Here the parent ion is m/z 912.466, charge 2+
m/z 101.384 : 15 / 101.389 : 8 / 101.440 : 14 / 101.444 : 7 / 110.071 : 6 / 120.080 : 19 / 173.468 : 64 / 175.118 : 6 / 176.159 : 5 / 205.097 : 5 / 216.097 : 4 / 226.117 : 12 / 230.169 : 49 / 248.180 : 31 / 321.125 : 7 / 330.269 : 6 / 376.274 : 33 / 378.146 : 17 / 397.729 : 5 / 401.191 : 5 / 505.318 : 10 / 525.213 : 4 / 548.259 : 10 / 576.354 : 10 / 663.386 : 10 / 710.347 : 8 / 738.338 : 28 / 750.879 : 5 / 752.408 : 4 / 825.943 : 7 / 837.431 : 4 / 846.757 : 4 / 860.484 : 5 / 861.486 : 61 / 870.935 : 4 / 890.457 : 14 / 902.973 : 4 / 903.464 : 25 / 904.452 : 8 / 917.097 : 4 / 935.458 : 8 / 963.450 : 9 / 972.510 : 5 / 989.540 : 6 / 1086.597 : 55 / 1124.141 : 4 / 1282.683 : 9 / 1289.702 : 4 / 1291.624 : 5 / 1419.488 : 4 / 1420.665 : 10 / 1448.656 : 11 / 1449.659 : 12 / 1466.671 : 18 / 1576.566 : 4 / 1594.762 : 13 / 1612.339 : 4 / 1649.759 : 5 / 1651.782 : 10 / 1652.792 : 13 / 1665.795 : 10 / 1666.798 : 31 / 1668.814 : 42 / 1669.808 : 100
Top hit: [Acetyl]-MFGFGRPQPTSAEK[TMT6plex] [99%]
Mods: acetylation on the N-terminus and a TMT 6/10/11-plex tag on K14
Theoretical neutral mass: 1822.9239 Da
Matched intensity: 44%
Backbone bonds with an ion: 11 of 13
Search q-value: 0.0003
Protein's organism: Chaetomium thermophilum
Neutral mass: 1822.917 Da
Stretches of unproven order: G5-R6, P9-T10
Matched peaks:
| m/z | ion |
|---|---|
| 861.486 | y6+ |
| 1086.597 | y8+ |
| 230.169 | whole tag |
| 376.274 | y1+ |
| 738.338 | b6+ |
| 903.464 | p-H2O++ |
| 120.080 | imm. F |
| 378.146 | b3+ |
| 1449.659 | b13+ iso1 |
| 1448.656 | b13+ |
| 1420.665 | a13+ |
| 663.386 | y4+ |
| 505.318 | y2+ |
| 576.354 | y3+ |
| 963.450 | b8+ |
| 1282.683 | y10-NH3+ |
| 935.458 | a8+ |
| 710.347 | a6+ |
| 321.125 | b2+ |
| 825.943 | y13++ |
| 989.540 | y7+ |
| 972.510 | y7-NH3+ |
| 525.213 | b4+ |
| 752.408 | y12++ |

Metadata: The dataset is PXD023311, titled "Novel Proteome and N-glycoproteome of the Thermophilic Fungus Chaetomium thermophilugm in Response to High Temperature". Species of origin: Thermochaetoides thermophila. Proteins were subjected to digestion with trypsin. Data were collected with HCD fragmentation on Q Exactive Plus.